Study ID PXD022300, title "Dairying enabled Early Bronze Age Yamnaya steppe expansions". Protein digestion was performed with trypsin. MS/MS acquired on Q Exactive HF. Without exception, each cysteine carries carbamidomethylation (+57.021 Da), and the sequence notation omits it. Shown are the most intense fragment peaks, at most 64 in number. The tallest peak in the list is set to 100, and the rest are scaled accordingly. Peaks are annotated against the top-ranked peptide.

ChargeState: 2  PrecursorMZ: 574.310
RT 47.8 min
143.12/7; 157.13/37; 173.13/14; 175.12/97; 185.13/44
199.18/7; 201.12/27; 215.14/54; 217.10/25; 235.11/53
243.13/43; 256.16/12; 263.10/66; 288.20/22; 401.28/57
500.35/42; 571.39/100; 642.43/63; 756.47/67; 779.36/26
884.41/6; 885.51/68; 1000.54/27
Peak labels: 175.12 y1 +R; 288.20 y2 +I; 401.28 y3 +L; 500.35 y4 +V; 571.39 y5 +A; 642.43 y6 +A; 756.47 y7 +N; 885.51 y8 +E; 1000.54 y9 +D; 263.10 b2 +FD; 235.11 a2
Ranking: {"FDENAAVLIR": "very strong"}
Molecular formula: C51H82N14O16 | Theoretical neutral mass: 1146.6033 Da | Explained intensity: 69% | Backbone bonds with an ion: 9 of 9 | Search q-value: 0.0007 | Observed mass: 1146.605 Da | Order not fixed by the main ion series: none